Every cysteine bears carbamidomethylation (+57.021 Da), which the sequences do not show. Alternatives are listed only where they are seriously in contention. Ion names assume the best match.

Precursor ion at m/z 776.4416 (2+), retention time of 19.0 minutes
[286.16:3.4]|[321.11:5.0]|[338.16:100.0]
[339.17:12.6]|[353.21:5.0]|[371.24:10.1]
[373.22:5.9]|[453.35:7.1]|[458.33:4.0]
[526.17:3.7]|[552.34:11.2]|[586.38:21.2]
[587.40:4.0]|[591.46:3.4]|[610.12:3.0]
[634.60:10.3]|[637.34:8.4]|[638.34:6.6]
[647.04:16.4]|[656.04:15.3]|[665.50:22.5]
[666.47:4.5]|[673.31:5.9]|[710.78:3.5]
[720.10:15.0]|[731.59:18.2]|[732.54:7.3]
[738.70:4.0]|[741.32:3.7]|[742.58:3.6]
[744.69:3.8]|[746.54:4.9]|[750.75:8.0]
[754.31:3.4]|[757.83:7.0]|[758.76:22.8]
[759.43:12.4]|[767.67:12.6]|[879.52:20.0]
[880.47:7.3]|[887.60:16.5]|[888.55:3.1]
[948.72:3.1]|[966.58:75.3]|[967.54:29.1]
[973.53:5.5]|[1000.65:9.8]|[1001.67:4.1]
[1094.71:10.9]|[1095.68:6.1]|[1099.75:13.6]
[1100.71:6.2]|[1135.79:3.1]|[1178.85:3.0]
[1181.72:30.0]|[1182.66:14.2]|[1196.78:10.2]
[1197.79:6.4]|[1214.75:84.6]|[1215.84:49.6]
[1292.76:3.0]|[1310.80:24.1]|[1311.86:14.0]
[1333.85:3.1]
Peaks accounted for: 338.16 -> y2 +YR | 453.35 -> y3 +D | 552.34 -> y4 +V | 665.50 -> y5 +I | 879.52 -> y7 +TI | 966.58 -> y8 +S | 1094.71 -> y9 +K | 1181.72 -> y10 +S | 591.46 -> y10++ | 1310.80 -> y11 +E | 656.04 -> y11++ | 720.10 -> y12++ +K | 371.24 -> b3 +LKE | 458.33 -> b4 +S | 586.38 -> b5 +K | 673.31 -> b6 +S | 887.60 -> b8 +TI | 1000.65 -> b9 +I | 1099.75 -> b10 +V | 1214.75 -> b11 +D | 948.72 -> y8-H2O | 1292.76 -> y11-H2O | 647.04 -> y11-H2O++ | 353.21 -> b3-H2O | 1196.78 -> b11-H2O | 746.54 -> a7 | 767.67 -> parent-H2O++ | 587.40 -> b5 isotope | 666.47 -> y5 isotope | 880.47 -> y7 isotope | 888.55 -> b8 isotope | 967.54 -> y8 isotope | 1001.67 -> b9 isotope | 1095.68 -> y9 isotope | 1100.71 -> b10 isotope | 1182.66 -> y10 isotope | 1215.84 -> b11 isotope | 1311.86 -> y11 isotope
Likeliest peptide: LKESKSTIIVDYR
Confidence in the match: 0.99
Calculated monoisotopic mass: 1550.8668 Da; Precursor error: +1.2 ppm; Explained intensity: 80%; Backbone bonds with an ion: 10 of 12; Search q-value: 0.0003; Protein match: Large ribosomal subunit protein uL10 (rplJ, P42923); Protein positions: 19-31; Measured neutral mass: 1550.869 Da; Order not shown by the fragments: T7-I8, Y12-R13

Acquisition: Source organism: Bacillus subtilis subsp. subtilis str. 168. Experimental condition: strain: 168 trp+; material: cells (intracellular proteins); extract: Arg-C digest; method: LTQ Orbitrap Elite, CID. Dissociation method: CID. The fragment scans are low resolution (about ±0.5 m/z).